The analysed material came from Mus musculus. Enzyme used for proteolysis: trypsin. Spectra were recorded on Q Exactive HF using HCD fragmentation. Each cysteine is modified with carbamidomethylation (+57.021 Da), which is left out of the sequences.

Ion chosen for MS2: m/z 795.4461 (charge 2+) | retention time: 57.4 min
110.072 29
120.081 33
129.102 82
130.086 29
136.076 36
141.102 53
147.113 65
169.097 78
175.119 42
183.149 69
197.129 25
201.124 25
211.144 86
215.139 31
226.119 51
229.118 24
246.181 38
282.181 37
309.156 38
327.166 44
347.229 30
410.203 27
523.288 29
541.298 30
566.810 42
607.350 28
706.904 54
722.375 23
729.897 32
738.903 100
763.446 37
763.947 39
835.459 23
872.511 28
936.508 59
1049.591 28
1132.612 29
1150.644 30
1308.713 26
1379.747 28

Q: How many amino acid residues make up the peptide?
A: 15 residues in total.

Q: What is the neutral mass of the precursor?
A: The value is 1588.878 Da, the product of (m/z − 1.00728) and 2.

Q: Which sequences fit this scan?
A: IPAGTTLTLDM(ox)LTVK
Probability: 0.99

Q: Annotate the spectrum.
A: y1 = 147.113 | y2 = 246.181 | y3 = 347.229 | y5 = 607.350 | y6 = 722.375 | y7 = 835.459 | y8 = 936.508 | y9 = 1049.591 | y10 = 1150.644 | y12 = 1308.713 | y13 = 1379.747 | y14 2+ = 738.903 | b2 = 211.144 | b3 = 282.181 | b6 = 541.298 | y1-H2O = 129.102 | y1-NH3 = 130.086 | y8-CH4SO = 872.511 | y14-CH4SO 2+ = 706.904 | y14-H2O 2+ = 729.897 | b6-H2O = 523.288 | a2 = 183.149 | prec-CH4SO 2+ = 763.446 | internal-PA-CO = 141.102 | internal-PA = 169.097 | internal-TL-H2O = 197.129 | internal-TV = 201.124 | internal-TL = 215.139 | internal-PAG = 226.119 | internal-LD = 229.118 | internal-PAGT = 327.166 | prec-CH4SO 2+ iso1 = 763.947

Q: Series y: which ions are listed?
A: y1, y2, y3, y5, y6, y7, y8, y9, y10, y12, y13 and y14.